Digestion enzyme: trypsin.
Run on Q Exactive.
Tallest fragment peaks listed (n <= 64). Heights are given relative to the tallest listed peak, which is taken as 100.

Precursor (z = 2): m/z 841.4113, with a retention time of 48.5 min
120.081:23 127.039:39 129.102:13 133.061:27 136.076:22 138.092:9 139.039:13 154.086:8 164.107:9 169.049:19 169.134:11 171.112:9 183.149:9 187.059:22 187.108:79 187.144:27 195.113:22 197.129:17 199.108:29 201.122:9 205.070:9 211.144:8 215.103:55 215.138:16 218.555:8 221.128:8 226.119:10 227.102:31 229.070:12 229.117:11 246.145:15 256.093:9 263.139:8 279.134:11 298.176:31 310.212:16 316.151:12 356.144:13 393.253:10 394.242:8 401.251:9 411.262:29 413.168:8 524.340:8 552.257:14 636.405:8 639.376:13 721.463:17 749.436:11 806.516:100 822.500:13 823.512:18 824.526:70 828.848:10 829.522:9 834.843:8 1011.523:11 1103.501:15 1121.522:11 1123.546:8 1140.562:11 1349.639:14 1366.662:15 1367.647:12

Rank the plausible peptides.
DVTPEEFDRVFTIN - 90%

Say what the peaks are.
y1 133.061, y2 246.145, y6 749.436, y8 1011.523, y9 1140.562, y11 1366.662, b2 215.103, b3 316.151, y2-NH3 229.117, y9-NH3 1123.546, y11-NH3 1349.639, a2 187.108, int(VTP) 298.176, int(PEE) 356.144, immonium F 120.081

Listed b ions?
b2 and b3.

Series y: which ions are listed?
y1, y2, y6, y8, y9 and y11.